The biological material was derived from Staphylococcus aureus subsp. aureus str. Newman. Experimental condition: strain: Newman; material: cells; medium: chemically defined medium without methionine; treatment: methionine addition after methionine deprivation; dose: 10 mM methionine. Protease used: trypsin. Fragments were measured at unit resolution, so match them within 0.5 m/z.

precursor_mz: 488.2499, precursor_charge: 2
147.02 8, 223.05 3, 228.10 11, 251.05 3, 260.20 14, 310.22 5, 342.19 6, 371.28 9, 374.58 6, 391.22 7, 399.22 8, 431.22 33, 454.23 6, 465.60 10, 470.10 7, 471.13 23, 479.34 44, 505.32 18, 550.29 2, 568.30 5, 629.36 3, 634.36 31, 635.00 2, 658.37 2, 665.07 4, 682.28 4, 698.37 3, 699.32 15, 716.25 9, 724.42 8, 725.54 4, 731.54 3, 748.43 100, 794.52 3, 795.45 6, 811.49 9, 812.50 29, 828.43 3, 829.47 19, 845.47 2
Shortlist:
- GGINENMIK (prob. 99%)
Formula: C40H70N12O14S; Bonds covered: 7 of 8; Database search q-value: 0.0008; Organism: Staphylococcus aureus; Precursor neutral mass: 974.485 Da; Stretches of unproven order: none
Assignments: 147.02 y1, 228.10 b3, 260.20 y2, 342.19 b4, 391.22 y3, 431.22 y7²⁺, 454.23 b5-NH3, 471.13 b5, 479.34 p-H2O²⁺, 505.32 y4, 568.30 b6-NH3, 634.36 y5, 698.37 b7-H2O, 699.32 b7-NH3, 716.25 b7, 748.43 y6, 811.49 b8-H2O, 812.50 b8-NH3, 829.47 b8